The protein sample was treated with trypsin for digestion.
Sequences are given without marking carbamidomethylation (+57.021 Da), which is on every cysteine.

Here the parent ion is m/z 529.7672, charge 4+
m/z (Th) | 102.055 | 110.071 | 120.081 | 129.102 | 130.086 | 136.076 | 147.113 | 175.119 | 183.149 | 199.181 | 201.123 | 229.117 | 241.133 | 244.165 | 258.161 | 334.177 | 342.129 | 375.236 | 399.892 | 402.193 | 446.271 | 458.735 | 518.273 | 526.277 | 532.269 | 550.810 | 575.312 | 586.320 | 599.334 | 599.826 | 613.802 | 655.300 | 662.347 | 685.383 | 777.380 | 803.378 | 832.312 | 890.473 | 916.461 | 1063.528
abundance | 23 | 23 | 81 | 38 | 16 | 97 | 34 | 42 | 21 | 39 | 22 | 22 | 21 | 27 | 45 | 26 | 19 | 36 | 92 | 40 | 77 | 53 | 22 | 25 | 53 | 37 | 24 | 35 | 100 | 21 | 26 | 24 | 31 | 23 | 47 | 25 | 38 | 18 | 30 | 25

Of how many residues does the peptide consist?
It contains 18 residues.

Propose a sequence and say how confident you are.
DTQHHLAIFYLDSEASIR
Estimated confidence: confident
Could also be: none in contention

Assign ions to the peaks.
imm Y = 136.076; imm F = 120.081; y4+ = 446.271; b9++ = 532.269; b8++ = 458.735; y7+ = 777.380; y1+ = 175.119; b7++ = 402.193; y3+ = 375.236; y6+ = 662.347; b8+ = 916.461; b10++ = 613.802; b7+ = 803.378; b9+ = 1063.528; y5+ = 575.312; imm E = 102.055; imm H = 110.071; internal SI = 201.123; internal LD = 229.117

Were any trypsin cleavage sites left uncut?
It has none.